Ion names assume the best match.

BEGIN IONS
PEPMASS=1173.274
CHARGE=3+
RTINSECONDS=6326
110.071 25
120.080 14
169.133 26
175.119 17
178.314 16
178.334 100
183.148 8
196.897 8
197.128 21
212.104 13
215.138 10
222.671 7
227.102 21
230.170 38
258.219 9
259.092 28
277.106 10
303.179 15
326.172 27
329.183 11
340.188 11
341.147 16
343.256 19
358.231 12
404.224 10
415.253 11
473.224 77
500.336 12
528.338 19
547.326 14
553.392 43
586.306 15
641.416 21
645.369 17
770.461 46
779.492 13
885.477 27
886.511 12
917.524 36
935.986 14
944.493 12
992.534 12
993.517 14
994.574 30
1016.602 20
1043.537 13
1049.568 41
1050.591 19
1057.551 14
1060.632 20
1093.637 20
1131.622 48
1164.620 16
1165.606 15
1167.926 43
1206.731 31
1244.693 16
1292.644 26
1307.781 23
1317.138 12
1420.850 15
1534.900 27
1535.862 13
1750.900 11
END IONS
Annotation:
110.071	imm. H
120.080	imm. F
175.119	y1
230.170	tag ion
303.179	y3
358.231	b1
404.224	y4
415.253	b2
500.336	a3
528.338	b3
641.416	b4
645.369	y6
770.461	b5
886.511	y8
917.524	b6
992.534	b16(2+)
1016.602	b7
1049.568	y9
1131.622	b8
1164.620	y10
1244.693	b9
1292.644	y11
1750.900	b14-H2O
Top candidate: (tmt)-QGLLEFVDITATNHTNEIQDYLQQLTGAR (0.99)
Monoisotopic mass: 3516.8052 Da | Intensity explained: 36% | Bonds covered: 18 of 28 | Taxon: Homo sapiens

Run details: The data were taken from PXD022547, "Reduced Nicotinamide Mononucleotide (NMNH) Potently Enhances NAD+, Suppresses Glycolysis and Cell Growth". Organism of origin: Homo sapiens. Proteins extracted in 8 M urea, reduced, alkylated, trypsin digested 14 h, TMT sixplex labelled, pooled, desalted, HPLC fractionated; nano-LC-MS/MS on Orbitrap Fusion Lumos in data-dependent acquisition. Conditions of this sample: material: cultured cells. The proteins had been digested by trypsin. Fragment spectra were generated by HCD and measured on Orbitrap Fusion Lumos.